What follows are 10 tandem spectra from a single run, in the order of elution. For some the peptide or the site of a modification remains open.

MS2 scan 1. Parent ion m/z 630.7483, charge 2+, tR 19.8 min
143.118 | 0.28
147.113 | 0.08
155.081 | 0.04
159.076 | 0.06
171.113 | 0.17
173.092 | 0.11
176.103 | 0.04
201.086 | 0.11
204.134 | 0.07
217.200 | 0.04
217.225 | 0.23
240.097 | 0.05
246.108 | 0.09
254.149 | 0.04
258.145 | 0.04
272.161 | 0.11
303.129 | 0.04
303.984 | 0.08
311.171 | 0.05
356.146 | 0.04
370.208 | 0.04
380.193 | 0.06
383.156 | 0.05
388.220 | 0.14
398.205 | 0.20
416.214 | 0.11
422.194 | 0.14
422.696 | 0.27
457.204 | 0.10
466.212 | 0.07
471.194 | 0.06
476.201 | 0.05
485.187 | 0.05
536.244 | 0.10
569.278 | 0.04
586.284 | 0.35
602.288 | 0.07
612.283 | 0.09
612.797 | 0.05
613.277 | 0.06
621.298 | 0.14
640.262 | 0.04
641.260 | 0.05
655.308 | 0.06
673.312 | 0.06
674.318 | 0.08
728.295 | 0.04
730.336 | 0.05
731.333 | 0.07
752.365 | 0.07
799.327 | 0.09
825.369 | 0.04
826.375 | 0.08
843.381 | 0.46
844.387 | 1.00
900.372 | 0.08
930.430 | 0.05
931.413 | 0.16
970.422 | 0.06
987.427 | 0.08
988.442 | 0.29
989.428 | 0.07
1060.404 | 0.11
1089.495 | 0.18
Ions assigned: y1 +K at 147.11, y5 at 728.30, y6 +A at 799.33, y7 +T at 900.37, y8 +C[+57.0215] at 1060.40, b2 +AE at 201.09, a2 at 173.09
Candidate peptides:
1) AEC[+57.0215]TAEQ[+0.9840]C[+57.0215]YK - 65%
2) none of these - 35%

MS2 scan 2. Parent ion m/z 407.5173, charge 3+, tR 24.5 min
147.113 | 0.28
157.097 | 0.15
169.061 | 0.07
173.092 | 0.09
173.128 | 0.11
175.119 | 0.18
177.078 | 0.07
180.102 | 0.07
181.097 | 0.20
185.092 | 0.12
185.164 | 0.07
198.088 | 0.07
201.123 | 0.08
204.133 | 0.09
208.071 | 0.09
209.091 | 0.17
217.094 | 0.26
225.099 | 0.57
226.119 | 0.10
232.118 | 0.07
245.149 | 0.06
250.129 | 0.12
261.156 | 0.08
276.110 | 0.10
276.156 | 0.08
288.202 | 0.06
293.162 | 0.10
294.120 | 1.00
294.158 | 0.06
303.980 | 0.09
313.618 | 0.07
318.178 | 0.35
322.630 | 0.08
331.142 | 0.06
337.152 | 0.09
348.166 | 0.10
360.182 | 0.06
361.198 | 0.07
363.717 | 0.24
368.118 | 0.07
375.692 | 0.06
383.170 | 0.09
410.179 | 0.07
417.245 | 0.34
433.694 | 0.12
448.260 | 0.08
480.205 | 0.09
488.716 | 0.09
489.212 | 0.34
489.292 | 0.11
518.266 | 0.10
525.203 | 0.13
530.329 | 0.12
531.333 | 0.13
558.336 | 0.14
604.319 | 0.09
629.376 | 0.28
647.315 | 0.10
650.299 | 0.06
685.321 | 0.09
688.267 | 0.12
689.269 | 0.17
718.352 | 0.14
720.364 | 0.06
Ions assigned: y1 +R at 175.12, y2 +I at 288.20, y3 +E at 417.25, y5 +WD at 718.35, b6 at 688.27, b6 iso1 at 689.27
Candidate peptides:
1) MADSPWDEIR via the M+1 peak - 60%
2) none of these - 40%

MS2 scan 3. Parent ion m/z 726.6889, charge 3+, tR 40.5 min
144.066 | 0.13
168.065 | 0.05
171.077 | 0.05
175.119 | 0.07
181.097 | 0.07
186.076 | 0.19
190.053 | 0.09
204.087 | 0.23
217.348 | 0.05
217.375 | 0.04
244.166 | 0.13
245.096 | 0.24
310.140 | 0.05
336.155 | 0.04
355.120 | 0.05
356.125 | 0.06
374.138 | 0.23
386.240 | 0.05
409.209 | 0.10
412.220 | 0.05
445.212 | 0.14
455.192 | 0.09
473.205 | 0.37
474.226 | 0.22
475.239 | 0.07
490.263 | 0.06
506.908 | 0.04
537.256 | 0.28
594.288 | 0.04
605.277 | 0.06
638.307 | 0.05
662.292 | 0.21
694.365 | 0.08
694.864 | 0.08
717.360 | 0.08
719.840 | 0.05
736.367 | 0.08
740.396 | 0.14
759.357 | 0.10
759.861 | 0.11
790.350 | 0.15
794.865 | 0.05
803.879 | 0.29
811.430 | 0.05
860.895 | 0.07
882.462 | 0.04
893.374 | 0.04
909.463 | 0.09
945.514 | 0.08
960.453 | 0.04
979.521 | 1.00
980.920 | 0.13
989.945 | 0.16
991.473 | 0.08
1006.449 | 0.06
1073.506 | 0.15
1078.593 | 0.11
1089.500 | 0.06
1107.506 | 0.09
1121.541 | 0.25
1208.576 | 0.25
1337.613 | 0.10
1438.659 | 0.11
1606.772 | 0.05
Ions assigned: y2 +PK at 244.17, y4 +AA at 386.24, y8 at 740.40, y9 +A at 811.43, y10 +A at 882.46, y11 +P at 979.52, y11²⁺ at 490.26, y12 +V at 1078.59, y15²⁺ +M[+15.9949]PE[-18.0106] at 717.36, b14 at 1438.66, b14²⁺ at 719.84, b16 +PA at 1606.77, b16²⁺ at 803.88, b15-H2O²⁺ at 759.36, b15-NH3²⁺ at 759.86, b16-H2O²⁺ at 794.87, int M[+15.9949]PE[-18.0106] at 356.13
Candidate peptides:
1) METPASKM[+15.9949]PE[-18.0106]VPAAPAADAAPK - 20%
2) MET[-18.0106]PASKM[+15.9949]PEVPAAPAADAAPK - 5%
3) none of these - 75%
Positional isomers that this scan does not fully resolve.

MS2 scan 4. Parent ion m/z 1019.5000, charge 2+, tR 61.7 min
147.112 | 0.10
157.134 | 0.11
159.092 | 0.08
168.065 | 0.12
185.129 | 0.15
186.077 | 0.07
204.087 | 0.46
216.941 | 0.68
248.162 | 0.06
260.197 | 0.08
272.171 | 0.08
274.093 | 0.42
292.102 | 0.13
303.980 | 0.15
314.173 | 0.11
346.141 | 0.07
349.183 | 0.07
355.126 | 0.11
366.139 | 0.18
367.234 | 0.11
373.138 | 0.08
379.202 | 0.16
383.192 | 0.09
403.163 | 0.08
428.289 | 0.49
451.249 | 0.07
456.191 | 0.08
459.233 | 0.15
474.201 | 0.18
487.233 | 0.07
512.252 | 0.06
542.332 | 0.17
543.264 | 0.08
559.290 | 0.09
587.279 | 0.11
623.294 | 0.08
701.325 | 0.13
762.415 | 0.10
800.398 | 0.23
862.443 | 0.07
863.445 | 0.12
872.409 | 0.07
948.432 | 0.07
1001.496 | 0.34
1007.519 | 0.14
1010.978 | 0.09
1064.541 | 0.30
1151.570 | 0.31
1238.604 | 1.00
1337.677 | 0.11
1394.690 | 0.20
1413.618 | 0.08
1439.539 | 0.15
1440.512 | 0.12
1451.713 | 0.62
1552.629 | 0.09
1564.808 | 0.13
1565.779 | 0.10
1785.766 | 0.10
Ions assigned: y1 +K at 147.11, y2 +L at 260.20, y4 +PA at 428.29, y5 +N at 542.33, y7 +GY at 762.42, y10 +GST at 1007.52, y11 +G at 1064.54, y12 +S at 1151.57, y13 +S at 1238.60, y14 +V at 1337.68, y15 +G at 1394.69, y16 +G at 1451.71, y17 +L at 1564.81, b2 +AL at 185.13, b3 +E at 314.17, b4 +C[+57.0215] at 474.20, b5 +L at 587.28, b7 +GG at 701.33, b8 +V at 800.40, b4-H2O at 456.19, a2 at 157.13, a5 at 559.29, prec-NH3²⁺ at 1010.98, int LEC[+57.0215] at 403.16
Candidate peptides:
1) ALEC[+57.0215]LGGVSSGGSTGYNPALK - 75%
2) none of these - 25%

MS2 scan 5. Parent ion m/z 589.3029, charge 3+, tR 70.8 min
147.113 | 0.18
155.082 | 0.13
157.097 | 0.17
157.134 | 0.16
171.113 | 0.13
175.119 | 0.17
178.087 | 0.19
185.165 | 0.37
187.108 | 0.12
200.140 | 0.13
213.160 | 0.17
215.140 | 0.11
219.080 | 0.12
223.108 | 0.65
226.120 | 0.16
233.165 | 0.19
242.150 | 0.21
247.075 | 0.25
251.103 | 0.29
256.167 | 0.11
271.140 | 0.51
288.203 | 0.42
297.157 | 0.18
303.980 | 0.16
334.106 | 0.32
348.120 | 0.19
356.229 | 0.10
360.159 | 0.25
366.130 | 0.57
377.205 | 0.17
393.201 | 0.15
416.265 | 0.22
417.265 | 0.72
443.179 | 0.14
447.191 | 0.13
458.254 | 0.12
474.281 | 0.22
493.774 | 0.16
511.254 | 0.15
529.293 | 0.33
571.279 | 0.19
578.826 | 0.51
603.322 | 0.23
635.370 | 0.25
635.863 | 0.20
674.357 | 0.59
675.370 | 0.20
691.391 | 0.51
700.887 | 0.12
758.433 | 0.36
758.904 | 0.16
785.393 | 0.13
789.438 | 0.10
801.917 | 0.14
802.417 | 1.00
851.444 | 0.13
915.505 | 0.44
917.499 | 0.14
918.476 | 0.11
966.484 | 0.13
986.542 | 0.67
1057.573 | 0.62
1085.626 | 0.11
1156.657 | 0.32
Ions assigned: y1 +R at 175.12, y3 +K[+57.0215]N at 474.28, y4 +E at 603.32, y5 +A at 674.36, y6 +Q at 802.42, y7 +I at 915.51, y7²⁺ at 458.25, y8 +A at 986.54, y8²⁺ at 493.77, y9 +A at 1057.57, y9²⁺ at 529.29, y10 +V at 1156.66, y10²⁺ at 578.83, y11²⁺ +I at 635.37, y12²⁺ +M at 700.89, y14²⁺ +SD at 801.92, b2 +YS at 251.10, b3 +D at 366.13, y6-NH3 at 785.39, y6-NH3²⁺ at 393.20, b3-H2O at 348.12, a2 at 223.11, int VA at 171.11, int IV-CO at 185.17, int IV at 213.16, int DM-CO at 219.08, int IQ at 242.15, int DM at 247.08, int AAI at 256.17, int SDM at 334.11, int DMI at 360.16, int SDMI at 447.19
Candidate peptides:
1) YSDMIVAAIQAEK[+57.0215]NR - 75%
2) none of these - 25%

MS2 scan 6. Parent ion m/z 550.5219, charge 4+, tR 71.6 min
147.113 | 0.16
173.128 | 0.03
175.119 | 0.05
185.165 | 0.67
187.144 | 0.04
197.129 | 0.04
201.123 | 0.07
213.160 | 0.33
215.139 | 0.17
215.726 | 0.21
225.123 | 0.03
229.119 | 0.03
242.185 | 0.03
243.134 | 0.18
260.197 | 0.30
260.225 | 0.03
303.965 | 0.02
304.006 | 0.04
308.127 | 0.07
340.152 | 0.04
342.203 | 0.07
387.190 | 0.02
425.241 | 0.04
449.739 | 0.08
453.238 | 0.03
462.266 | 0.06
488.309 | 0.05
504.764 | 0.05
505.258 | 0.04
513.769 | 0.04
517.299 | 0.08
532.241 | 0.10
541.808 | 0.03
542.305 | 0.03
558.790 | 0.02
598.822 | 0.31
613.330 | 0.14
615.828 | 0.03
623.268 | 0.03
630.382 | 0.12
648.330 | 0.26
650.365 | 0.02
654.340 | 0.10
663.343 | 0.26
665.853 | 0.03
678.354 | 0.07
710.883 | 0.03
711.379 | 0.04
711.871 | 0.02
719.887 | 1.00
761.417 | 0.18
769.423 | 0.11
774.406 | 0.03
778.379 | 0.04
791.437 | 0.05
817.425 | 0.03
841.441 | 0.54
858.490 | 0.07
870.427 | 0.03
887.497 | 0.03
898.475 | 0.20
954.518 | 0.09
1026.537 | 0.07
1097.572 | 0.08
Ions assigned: y1 +K at 147.11, y2 +L at 260.20, y5 +DAA at 517.30, y8 +HDT at 870.43, y10²⁺ +FV at 558.79, y12²⁺ +TI at 665.85, y15²⁺ +GM[+15.9949]V at 817.43, b6 at 623.27, y2-H2O at 242.19
Candidate peptides:
1) PAHEMGM[+15.9949]VTIFVHDTDAALK - 55%
2) none of these - 45%

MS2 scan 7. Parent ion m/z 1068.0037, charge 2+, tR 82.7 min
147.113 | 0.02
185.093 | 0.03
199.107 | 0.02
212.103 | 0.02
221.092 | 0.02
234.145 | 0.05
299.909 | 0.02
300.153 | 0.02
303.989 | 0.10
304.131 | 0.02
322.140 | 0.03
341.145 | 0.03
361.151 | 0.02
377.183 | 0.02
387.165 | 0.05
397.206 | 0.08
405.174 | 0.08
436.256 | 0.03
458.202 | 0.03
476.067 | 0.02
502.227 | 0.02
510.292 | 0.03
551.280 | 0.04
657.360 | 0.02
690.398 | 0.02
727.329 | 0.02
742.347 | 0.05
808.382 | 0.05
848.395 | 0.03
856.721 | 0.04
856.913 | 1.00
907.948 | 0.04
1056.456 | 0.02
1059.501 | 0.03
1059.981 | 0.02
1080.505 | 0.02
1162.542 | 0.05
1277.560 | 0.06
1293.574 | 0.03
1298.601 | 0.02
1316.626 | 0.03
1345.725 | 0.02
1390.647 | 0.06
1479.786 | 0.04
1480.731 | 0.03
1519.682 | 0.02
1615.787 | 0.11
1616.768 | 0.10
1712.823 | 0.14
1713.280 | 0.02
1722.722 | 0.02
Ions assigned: y1 +K at 147.11, y2 +S at 234.15, y3 +Y at 397.21, y4 +L at 510.29, y5 +F at 657.36, y10 at 1162.54, y11 +D at 1277.56, y12 +L at 1390.65, y14²⁺ +PQ at 808.38, y15 +P at 1712.82, y15²⁺ at 856.91, b2 +YG at 221.09, b3 +T at 322.14, y15-NH3²⁺ at 848.40, b3-H2O at 304.13, b4-H2O at 405.17, b5-H2O at 502.23, prec-NH3²⁺ at 1059.50, int TP at 199.11, int TTP at 300.15, int PPQL at 436.26, int PPQLD at 551.28
Candidate peptides:
1) YGTTPPQLDAD[-18.0106]SSYFLYSK - 35%
2) YGTTPPQLDADSS[-18.0106]YFLYSK - 25%
3) YGTTPPQLDADS[-18.0106]SYFLYSK - 25%
4) none of these - 15%
Positional isomers that this scan does not fully resolve.
Protein match: Ig-like domain-containing protein (A0A3Q1M3L6)
Species: Bos taurus

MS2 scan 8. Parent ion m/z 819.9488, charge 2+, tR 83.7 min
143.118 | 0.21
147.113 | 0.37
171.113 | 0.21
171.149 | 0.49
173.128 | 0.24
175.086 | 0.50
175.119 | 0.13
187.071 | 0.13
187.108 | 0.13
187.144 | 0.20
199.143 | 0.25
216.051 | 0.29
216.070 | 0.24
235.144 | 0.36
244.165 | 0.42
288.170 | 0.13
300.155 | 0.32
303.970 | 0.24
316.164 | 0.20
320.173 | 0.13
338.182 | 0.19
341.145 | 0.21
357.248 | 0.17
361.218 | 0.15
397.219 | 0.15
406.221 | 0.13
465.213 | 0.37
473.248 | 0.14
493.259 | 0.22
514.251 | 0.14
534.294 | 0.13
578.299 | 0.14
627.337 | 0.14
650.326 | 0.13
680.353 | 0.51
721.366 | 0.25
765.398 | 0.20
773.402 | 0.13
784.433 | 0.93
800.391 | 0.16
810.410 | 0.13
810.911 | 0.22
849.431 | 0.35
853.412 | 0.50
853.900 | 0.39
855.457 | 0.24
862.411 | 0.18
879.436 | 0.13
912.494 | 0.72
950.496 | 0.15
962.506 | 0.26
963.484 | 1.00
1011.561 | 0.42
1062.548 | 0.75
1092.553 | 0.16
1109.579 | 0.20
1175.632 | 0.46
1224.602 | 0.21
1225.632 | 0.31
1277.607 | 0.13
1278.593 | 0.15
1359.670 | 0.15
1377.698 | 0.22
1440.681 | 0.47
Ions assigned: y1 +R at 175.12, y4 +PNS at 473.25, y7 +PLT at 784.43, y9 +GA at 912.49, y10 +V at 1011.56, b2 +DA at 187.07, b3 +I at 300.16, b6 +IDV at 627.34
Candidate peptides:
1) DAIIDVVGAPLTPNSR via the M+1 peak - 99%
Chemical formula: C71H120N20O24
Calculated mass: 1636.8784 Da
Bonds covered: 7 of 15
Protein match: DNA methyltransferase 1-associated protein 1 (DMAP1, Q1LZ99)
Species: Bos taurus

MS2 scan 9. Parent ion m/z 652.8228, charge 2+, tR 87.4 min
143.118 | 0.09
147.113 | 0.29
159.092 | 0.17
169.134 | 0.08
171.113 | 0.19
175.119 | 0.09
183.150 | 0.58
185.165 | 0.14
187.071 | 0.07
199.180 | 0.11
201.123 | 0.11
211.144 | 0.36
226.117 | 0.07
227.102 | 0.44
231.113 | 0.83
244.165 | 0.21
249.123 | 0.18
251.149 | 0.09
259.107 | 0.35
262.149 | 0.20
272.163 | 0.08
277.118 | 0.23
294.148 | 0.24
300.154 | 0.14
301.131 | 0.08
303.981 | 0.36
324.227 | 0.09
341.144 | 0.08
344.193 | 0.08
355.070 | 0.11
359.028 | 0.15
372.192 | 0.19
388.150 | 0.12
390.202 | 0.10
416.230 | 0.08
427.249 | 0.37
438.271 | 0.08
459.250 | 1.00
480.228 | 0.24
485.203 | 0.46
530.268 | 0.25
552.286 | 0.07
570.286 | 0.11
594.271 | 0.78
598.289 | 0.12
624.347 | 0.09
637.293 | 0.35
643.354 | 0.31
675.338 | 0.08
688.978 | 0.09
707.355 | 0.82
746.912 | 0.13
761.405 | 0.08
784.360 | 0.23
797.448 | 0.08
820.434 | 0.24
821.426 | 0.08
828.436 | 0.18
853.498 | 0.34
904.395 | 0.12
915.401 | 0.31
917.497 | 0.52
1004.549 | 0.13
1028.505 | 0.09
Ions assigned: y1 +K at 147.11, y2 +M[+15.9949] at 294.15, y3 +W at 480.23, y4 +N at 594.27, y5 +L at 707.36, y6 +L at 820.43, y7 +P at 917.50, y7²⁺ at 459.25, b2 +EF at 277.12, b3 +E[-18.0106] at 388.15, b4 +P at 485.20, b5 +L at 598.29, y3-CH4SO at 416.23, y4-CH4SO at 530.27, y5-CH4SO at 643.35, y7-CH4SO at 853.50, y7-CH4SO²⁺ at 427.25, b2-H2O at 259.11, a2 at 249.12, int PL-CO at 183.15, int PL at 211.14, int NW at 301.13, int PLL at 324.23, int PLLN at 438.27, int PLLNW at 624.35, imm W at 159.09
Candidate peptides:
1) EFE[-18.0106]PLLNWM[+15.9949]K - 85%
2) none of these - 15%
Chemical formula: C62H89N13O16S
Calculated mass: 1303.6271 Da
Bonds covered: 8 of 9
Protein match: Endoplasmin (HSP90B1, Q95M18)
Species: Bos taurus

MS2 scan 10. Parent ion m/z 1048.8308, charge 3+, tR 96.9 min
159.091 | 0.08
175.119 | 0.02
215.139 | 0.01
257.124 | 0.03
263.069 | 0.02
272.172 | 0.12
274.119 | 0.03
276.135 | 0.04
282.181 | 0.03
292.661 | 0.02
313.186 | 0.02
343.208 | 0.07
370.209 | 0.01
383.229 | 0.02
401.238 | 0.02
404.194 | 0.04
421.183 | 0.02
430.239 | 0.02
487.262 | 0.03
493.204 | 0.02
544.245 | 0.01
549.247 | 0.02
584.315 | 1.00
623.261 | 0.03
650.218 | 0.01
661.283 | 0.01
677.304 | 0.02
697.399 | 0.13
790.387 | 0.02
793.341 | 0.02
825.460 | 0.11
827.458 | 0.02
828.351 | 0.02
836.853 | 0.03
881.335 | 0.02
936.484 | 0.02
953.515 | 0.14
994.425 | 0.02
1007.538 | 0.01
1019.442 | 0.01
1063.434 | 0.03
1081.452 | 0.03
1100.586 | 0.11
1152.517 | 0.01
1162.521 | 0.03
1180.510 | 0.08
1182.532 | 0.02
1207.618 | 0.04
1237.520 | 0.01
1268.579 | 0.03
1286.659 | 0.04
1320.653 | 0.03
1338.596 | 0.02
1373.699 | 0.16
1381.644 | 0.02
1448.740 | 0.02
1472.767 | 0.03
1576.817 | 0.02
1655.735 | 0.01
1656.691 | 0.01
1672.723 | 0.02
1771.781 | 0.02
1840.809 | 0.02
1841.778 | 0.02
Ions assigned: y1 +R at 175.12, y2 +P at 272.17, y3 +A at 343.21, y4 +S at 430.24, y5 +G at 487.26, y6 +P at 584.32, y6²⁺ at 292.66, y7 +I at 697.40, y8 +Q at 825.46, y9 +Q at 953.52, y10 +F at 1100.59, y11 +W at 1286.66, y12 +S at 1373.70, y13 +V at 1472.77, b4 at 401.24, y9-NH3 at 936.48, b3-H2O at 282.18, b4-H2O at 383.23, b11-NH3 at 1063.43, b19-NH3 at 1840.81, int IT at 215.14, int QQ at 257.12, int SW at 274.12, int FQ at 276.14, int QQI at 370.21, int FQQ at 404.19, int SWF at 421.18, int SWFQ at 549.25, imm W at 159.09
Candidate peptides:
1) VSITC[+57.0215]SGSSSNVGTGNYVSWFQQIPGSAPR via the M+1 peak - 90%
Chemical formula: C135H207N39O46S
Calculated mass: 3142.4778 Da
Bonds covered: 14 of 29

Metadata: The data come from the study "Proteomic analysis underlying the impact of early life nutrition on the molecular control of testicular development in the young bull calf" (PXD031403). Taxon: Bos taurus. The sample: material: testes parenchyma. Digestion was done with trypsin. Fragmentation by HCD; spectra measured on Q Exactive.